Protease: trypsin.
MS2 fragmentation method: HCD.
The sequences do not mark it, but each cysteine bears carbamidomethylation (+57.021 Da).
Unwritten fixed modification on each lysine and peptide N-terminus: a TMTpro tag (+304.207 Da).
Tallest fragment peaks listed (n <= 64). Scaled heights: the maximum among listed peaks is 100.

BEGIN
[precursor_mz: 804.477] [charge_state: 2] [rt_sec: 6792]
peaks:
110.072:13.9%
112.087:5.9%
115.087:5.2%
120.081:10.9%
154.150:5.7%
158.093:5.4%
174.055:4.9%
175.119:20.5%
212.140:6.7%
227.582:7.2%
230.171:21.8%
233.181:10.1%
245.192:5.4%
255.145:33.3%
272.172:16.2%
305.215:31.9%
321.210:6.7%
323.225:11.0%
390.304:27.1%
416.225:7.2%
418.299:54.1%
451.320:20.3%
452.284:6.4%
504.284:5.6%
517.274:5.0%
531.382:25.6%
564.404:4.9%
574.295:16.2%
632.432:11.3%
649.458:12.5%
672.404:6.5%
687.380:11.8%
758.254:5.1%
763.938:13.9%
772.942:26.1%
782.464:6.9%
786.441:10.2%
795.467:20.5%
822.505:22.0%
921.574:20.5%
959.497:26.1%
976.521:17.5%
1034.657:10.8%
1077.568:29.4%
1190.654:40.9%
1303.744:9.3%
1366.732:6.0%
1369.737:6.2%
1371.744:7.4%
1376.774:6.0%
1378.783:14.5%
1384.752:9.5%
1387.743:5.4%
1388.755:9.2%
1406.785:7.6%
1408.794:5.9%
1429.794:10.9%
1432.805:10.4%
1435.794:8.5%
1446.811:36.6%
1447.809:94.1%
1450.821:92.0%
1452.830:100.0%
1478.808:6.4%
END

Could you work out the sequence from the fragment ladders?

The precursor ion at m/z 804.477 carries charge 2+, so its neutral mass is 1606.939 Da.

y fragments, read from the C-terminus, starting with one water and one proton (19.018):
y1 175.119: +156.101 = R
y2 272.172: +97.053 = P
y4 416.225: +144.053 = a gap, perhaps G + S
y5 517.274: +101.049 = T
y6 574.295: +57.021 = G
y7 687.380: +113.085 = L/I
y8 786.441: +99.061 = V
y9 976.521: +190.080 = W(+3.99)
y10 1077.568: +101.047 = T
y11 1190.654: +113.086 = L/I
Taking the last y ion from MH+ leaves 417.29 = L/I with the terminal +304.21

Starting from a proton (1.007), the b series reads from the N-terminus:
b1 418.299: +417.292 = L/I with the terminal +304.21
b2 531.382: +113.083 = L/I
b3 632.432: +101.050 = T
b4 822.505: +190.073 = W(+3.99)
b5 921.574: +99.069 = V
b6 1034.657: +113.083 = L/I

What the steps support is LLTW(kyn)VLGT(144.053 Da)PR; they leave the rest open. L is written for L/I.

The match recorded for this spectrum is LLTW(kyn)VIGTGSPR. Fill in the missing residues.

144.053: GS, 144.053 by calculation
The whole peptide comes to 1606.937 Da, against 1606.939 measured.

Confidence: 90%
Peaks accounted for: 175.119 -> y1; 272.172 -> y2; 416.225 -> y4; 517.274 -> y5; 574.295 -> y6; 687.380 -> y7; 786.441 -> y8; 976.521 -> y9; 1077.568 -> y10; 1190.654 -> y11; 418.299 -> b1; 531.382 -> b2; 632.432 -> b3; 822.505 -> b4; 921.574 -> b5; 1034.657 -> b6; 158.093 -> y1-17; 255.145 -> y2-17; 959.497 -> y9-17; 390.304 -> a1; 795.467 -> p-18(2+); 504.284 -> int(LTW(kyn)V); 112.087 -> imm(R-17); 305.215 -> cleaved tag